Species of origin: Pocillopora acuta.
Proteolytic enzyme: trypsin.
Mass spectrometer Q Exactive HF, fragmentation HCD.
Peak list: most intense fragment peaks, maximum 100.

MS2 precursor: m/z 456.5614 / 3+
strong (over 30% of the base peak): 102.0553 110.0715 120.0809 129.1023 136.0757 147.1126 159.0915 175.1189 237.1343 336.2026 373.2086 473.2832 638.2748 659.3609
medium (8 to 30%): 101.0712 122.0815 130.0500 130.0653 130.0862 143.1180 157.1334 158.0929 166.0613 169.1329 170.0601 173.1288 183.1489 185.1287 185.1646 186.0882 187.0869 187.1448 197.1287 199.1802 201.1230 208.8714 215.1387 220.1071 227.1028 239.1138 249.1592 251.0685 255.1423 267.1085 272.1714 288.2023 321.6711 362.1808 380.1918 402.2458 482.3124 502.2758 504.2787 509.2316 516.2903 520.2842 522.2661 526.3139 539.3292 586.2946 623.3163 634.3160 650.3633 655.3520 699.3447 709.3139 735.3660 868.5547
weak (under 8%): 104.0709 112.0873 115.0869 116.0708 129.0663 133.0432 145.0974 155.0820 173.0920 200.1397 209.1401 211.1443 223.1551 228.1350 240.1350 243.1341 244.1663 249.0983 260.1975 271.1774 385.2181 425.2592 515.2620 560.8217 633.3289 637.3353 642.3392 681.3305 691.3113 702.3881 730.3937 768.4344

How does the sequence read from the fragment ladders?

For precursor m/z 456.5614 and charge 3+: neutral mass 1366.662 Da.

The y series goes from the C-terminus, and its starting value is water plus a proton (19.018):
y1 175.1189: +156.1011 = R
y2 288.2023: +113.0834 = L/I
y3 402.2458: +114.0435 = N
y4 473.2832: +71.0374 = A
y5 659.3609: +186.0777 = W
y6 730.3937: +71.0328 = A
From the final y ion to the full peptide (MH+): 637.28 = residues not identified by this step

In the b series, reading runs from the N-terminus and begins at a proton (1.007):
b2 267.1085: +266.1012 = possibly E + H
b3 380.1918: +113.0833 = L/I
b4 509.2316: +129.0398 = E
b5 638.2748: +129.0432 = E
b6 709.3139: +71.0391 = A

Putting the steps together: <gap 266.1012>LEEAWANLR. This is not a full sequence. L stands for leucine or isoleucine, which have the same mass.

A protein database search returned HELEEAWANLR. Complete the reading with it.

266.1012: HE, 266.102 by calculation
Whole peptide: calculated 1366.663 Da, measured 1366.662.

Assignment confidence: 99%
Fragment ions:
175.1189  y1 +R
288.2023  y2 +L
402.2458  y3 +N
473.2832  y4 +A
659.3609  y5 +W
730.3937  y6 +A
267.1085  b2 +HE
380.1918  b3 +L
509.2316  b4 +E
638.2748  b5 +E
709.3139  b6 +A
158.0929  y1-NH3
271.1774  y2-NH3
385.2181  y3-NH3
642.3392  y5-NH3
321.6711  y5-NH3 2+
249.0983  b2-H2O
362.1808  b3-H2O
691.3113  b6-H2O
239.1138  a2
102.0553  immonium E
110.0715  immonium H
112.0873  immonium R-NH3
159.0915  immonium W